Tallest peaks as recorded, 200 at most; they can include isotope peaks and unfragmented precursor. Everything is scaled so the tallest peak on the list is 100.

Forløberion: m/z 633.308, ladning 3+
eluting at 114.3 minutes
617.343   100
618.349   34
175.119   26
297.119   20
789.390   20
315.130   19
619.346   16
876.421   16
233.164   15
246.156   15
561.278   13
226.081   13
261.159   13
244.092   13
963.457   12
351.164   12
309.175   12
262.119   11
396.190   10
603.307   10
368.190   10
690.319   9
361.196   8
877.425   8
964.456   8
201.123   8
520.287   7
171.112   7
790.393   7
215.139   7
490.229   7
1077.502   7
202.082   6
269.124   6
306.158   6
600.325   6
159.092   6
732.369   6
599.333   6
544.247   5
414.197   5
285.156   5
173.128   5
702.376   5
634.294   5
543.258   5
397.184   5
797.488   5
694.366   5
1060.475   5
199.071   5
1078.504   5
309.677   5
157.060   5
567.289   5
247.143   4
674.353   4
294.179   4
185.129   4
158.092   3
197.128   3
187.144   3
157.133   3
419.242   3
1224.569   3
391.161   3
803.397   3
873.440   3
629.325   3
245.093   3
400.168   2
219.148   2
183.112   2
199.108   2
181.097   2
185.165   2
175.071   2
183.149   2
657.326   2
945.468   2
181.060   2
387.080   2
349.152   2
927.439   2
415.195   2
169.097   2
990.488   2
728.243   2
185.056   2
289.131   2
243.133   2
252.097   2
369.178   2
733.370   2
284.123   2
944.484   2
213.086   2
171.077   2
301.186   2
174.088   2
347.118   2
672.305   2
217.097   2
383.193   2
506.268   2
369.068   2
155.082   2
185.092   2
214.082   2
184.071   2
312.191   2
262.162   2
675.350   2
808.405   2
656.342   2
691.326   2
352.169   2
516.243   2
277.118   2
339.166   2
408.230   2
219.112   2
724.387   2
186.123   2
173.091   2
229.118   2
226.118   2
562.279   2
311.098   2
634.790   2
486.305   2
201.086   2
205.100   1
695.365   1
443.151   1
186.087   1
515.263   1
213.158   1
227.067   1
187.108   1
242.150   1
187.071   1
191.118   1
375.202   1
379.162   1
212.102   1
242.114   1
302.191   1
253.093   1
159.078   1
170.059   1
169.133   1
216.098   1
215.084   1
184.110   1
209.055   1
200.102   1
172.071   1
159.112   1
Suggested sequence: ENAVFLFNSSGDPTLMR 99%
Theoretical neutral mass: 1896.9040 Da; Matched intensity: 63%; Backbone bonds with an ion: 14 of 16; From protein: Beta sliding clamp (dnaN, Q5LWV3); Location: 340-356; Precursor neutral mass: 1896.902 Da
Assignments: 157.060 int SS-H2O, 158.092 y1-NH3, 171.112 int AV, 174.088 int NS-CO, 175.071 int SS, 175.119 y1, 181.097 int PT-H2O, 184.071 int NS-H2O, 185.092 int DP-CO, 186.087 int NA, 187.144 int TL-CO, 197.128 int TL-H2O, 199.108 int PT, 202.082 int NS, 213.086 int DP, 215.139 int TL, 216.098 a2, 219.148 int VF-CO, 226.081 b2-H2O, 227.067 b2-NH3, 233.164 int FL-CO, 244.092 b2, 245.093 b2 M+1, 247.143 int VF, 261.159 int FL, 262.119 int FN, 262.162 int FL M+1, 285.156 int NAV, 289.131 y2-NH3, 294.179 int PTL-H2O, 297.119 b3-H2O, 306.158 y2, 309.175 y5 2+, 309.677 y5 2+ M+1, 312.191 int PTL, 315.130 b3, 347.118 int SSGD, 349.152 int FNS, 375.202 int LFN, 396.190 b4-H2O, 408.230 int FLF, 414.197 b4, 419.242 y3, 520.287 y4, 543.258 b5-H2O, 599.333 y5-H2O, 617.343 y5, 618.349 y5 M+1, 656.342 b6-H2O, 657.326 b6-NH3, 674.353 b6, 732.369 y6, 733.370 y6 M+1, 789.390 y7, 790.393 y7 M+1, 876.421 y8, 877.425 y8 M+1, 963.457 y9, 964.456 y9 M+1, 1060.475 y10-NH3, 1077.502 y10, 1078.504 y10 M+1, 1224.569 y11

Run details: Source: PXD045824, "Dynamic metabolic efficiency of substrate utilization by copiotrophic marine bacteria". The study covers Alteromonas macleodii and Ruegeria pomeroyi DSS-3. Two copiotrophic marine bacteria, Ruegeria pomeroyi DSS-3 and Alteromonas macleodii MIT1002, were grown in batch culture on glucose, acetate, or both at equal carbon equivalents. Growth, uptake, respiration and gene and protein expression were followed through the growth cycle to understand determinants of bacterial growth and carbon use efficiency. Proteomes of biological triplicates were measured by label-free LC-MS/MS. The sample: strain: DSS-3; material: cells; medium: acetate. Protease for the digest: trypsin. Source instrument: Orbitrap Fusion.